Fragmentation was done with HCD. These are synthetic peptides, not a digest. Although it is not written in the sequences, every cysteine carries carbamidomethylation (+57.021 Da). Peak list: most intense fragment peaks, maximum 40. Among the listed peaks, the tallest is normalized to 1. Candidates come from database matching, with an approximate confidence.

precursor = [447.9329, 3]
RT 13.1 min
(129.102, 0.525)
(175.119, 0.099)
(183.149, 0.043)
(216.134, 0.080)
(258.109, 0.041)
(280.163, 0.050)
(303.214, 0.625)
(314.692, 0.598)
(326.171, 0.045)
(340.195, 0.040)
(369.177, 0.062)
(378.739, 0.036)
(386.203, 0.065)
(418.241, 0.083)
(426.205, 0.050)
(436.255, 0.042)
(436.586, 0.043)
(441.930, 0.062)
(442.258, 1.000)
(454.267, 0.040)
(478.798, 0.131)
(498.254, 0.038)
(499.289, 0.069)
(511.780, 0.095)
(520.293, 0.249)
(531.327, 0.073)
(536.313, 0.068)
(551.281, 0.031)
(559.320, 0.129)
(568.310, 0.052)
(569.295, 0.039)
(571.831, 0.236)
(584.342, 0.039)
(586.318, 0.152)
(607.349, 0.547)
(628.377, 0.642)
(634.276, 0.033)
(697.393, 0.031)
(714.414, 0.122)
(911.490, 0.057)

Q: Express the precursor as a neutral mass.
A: Evaluating 3 × (m/z − 1.00728) gives 1340.777 Da.

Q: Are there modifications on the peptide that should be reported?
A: No, none to report.

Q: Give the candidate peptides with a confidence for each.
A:
* KAADLSKPIDKR [high]

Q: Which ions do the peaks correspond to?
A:
175.119: y(1) +R
303.214: y(2) +K
418.241: y(3) +D
531.327: y(4) +I
628.377: y(5) +P
314.692: y(5) 2+
378.739: y(6) 2+ +K
478.798: y(8) 2+ +LS
536.313: y(9) 2+ +D
571.831: y(10) 2+ +A
607.349: y(11) 2+ +A
386.203: b(4)
499.289: b(5) +L
586.318: b(6) +S
714.414: b(7) +K
520.293: b(10) 2+ +PID
584.342: b(11) 2+ +K
369.177: b(4)-NH3
568.310: b(6)-H2O
569.295: b(6)-NH3
697.393: b(7)-NH3
454.267: b(9)-NH3 2+
511.780: b(10)-NH3 2+
441.930: precursor-H2O 3+
442.258: precursor-NH3 3+
216.134: internal SK
258.109: internal AAD
326.171: internal PID

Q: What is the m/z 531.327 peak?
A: For m/z 531.327, the assignment is y(4): the last 4 residues (IDKR), charge 1+.

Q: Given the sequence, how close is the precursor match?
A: From the calculated m/z, 447.9331, an error of -0.5 ppm follows.

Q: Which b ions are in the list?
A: b4, b5, b6, b7, b10 and b11.